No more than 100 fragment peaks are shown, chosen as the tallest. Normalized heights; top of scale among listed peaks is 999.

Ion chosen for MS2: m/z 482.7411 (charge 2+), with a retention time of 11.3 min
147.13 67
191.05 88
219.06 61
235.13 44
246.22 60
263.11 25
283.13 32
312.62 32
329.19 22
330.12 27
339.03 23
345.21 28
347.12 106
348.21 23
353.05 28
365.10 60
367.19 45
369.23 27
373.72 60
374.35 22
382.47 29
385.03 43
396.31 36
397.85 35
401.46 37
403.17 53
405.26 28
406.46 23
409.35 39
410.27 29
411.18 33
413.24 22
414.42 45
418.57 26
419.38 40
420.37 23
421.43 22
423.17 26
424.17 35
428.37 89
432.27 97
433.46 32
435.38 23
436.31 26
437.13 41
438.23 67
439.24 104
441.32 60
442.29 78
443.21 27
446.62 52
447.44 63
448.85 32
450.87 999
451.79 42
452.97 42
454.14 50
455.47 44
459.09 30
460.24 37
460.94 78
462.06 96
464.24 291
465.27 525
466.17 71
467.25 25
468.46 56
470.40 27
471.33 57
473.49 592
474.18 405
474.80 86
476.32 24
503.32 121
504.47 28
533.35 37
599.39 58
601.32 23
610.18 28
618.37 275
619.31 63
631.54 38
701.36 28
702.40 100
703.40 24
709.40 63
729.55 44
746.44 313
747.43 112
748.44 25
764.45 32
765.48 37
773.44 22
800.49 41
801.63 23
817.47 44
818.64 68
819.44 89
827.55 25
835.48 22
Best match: M[+15.9949]AQDASVVK [confident]
Modified residues: oxidation on M1 | Elemental formula: C39H69N11O15S | Intensity explained: 29% | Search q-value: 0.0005
Ions assigned: y1 (147.13); y2 (246.22); y3 (345.21); y4 (432.27); y5 (503.32); y6 (618.37); y7 (746.44); y8 (817.47); b2 (219.06); b3 (347.12); b4 (462.06); y6-NH3 (601.32); b3-H2O (329.19); b3-NH3 (330.12); a2 (191.05); parent-H2O++ (473.49); y4 iso1 (433.46); y5 iso1 (504.47); y6 iso1 (619.31); y7 iso1 (747.43)

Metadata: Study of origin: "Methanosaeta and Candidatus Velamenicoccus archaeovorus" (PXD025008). The sample: run type: fraction series; organism: Methanosaeta and Candidatus Velamenicoccus archaeovorus (enrichment culture); material: cells; medium: methanogenic medium with limonene as carbon source; fraction: gel slice 02. Enzyme used for proteolysis: trypsin. Acquisition: CID on LTQ Orbitrap Velos. Fragments were measured at unit resolution, so match them within 0.5 m/z.